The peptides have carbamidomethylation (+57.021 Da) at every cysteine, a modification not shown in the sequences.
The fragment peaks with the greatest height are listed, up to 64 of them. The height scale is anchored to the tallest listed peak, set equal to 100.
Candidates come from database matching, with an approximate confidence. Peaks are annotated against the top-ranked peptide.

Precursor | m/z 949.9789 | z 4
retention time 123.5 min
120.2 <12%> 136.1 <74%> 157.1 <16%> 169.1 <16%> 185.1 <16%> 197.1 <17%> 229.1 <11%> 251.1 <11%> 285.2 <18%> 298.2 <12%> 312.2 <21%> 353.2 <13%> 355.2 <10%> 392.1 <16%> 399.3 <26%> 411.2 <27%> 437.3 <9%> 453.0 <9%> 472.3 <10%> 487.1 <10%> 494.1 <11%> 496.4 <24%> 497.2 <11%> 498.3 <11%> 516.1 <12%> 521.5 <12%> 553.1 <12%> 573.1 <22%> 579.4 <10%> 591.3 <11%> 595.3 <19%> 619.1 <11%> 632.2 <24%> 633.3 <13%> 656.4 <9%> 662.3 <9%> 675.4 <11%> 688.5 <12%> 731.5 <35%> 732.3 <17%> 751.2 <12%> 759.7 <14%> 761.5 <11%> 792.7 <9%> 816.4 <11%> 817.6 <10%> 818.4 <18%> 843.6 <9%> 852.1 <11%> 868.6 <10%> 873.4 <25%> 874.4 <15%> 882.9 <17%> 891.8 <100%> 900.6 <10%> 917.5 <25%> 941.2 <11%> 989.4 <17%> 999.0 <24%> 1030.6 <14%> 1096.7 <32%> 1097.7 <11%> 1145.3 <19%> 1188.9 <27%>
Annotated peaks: {"891.8": "y17²⁺", "136.1": "imm Y", "731.5": "y21³⁺", "1096.7": "y21²⁺", "1188.9": "y23²⁺", "917.5": "b9", "873.4": "y8", "632.2": "b6", "573.1": "y5", "1145.3": "b11", "818.4": "b8", "285.2": "b3", "157.1": "b2", "874.4": "y8+i", "1030.6": "b10", "633.3": "b6+i", "688.5": "y6", "941.2": "y18²⁺", "816.4": "y7", "472.3": "y4", "437.3": "y8²⁺"}
Peptide: GVQAM[Dioxidation]LDAVIDYLPSPVDVPAINGILDDGKDTPAER
Posterior probability: 0.75
Observed mass: 3795.886 Da

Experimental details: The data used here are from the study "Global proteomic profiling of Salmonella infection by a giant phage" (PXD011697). Sample details: organism: Salmonella enterica serovar Typhimurium; material: cells; medium: M9CA medium with glucose. The digest was prepared with trypsin. Measurements were performed with Orbitrap Fusion Lumos as the instrument. Expect fragment mass errors of up to 0.5 m/z.